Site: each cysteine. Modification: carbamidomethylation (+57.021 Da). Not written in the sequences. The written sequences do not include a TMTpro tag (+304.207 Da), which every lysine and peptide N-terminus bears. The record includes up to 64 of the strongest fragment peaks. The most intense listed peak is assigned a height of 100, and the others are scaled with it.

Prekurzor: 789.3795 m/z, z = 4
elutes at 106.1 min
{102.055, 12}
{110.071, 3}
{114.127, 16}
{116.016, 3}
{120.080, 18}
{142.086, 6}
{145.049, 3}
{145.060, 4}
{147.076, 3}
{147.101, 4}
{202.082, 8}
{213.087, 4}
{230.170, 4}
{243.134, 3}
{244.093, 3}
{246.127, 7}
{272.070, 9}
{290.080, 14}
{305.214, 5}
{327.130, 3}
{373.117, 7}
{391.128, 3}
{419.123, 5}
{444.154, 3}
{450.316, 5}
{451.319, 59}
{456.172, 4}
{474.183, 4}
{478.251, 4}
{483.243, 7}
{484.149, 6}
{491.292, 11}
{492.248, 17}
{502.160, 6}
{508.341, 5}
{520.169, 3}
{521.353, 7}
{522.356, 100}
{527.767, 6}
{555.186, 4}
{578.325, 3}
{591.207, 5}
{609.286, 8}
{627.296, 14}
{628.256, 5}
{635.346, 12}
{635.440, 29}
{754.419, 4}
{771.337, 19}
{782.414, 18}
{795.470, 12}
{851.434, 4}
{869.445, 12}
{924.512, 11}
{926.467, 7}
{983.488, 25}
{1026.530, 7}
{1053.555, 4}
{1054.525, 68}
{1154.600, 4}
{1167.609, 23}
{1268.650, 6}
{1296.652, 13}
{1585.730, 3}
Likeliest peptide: WSGFSGGAIECETAENTEECIAK
Chance of being right: 0.99
Modified residues: only the fixed ones | Elemental formula: C122[13C]14H210N30[15N]4O47S2 | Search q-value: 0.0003 | Protein match: Serotransferrin (TF, Q29443) | Protein's organism: Bos taurus | Neutral mass: 3153.489 Da | Residues the ladder does not order: C11-E12, T13-E15
Fragment assignments:
imm. E 102.055
imm. F 120.080
int. SG 145.060
int. SGG 202.082
int. IE 243.134
int. EN 244.093
int. EC-H2O 272.070
int. EC 290.080
tag ion 305.214
int. CET-H2O 373.117
int. CET 391.128
int. ECE 419.123
y1 451.319
int. ENTE 474.183
b1 491.292
int. ECET 520.169
y2 522.356
b2 578.325
b3 635.346
y3 635.440
a4 754.419
b4 782.414
y4 795.470
b5-H2O 851.434
b5 869.445
y5 924.512
b6 926.467
b7 983.488
a8 1026.530
y6 1053.555
b8 1054.525
y7 1154.600
b9 1167.609
y8 1268.650
b10 1296.652
b12 1585.730

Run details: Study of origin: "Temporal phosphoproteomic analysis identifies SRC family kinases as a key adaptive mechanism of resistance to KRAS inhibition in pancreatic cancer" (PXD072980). Sample organism: Homo sapiens. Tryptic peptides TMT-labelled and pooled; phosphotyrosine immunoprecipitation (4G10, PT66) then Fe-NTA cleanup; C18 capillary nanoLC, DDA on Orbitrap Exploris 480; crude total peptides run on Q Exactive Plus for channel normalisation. Experimental condition: strain: SW1990; material: pancreatic cancer cells. Cleavage enzyme: trypsin. Peptides were fragmented with HCD and the spectra were recorded on Orbitrap Exploris 480.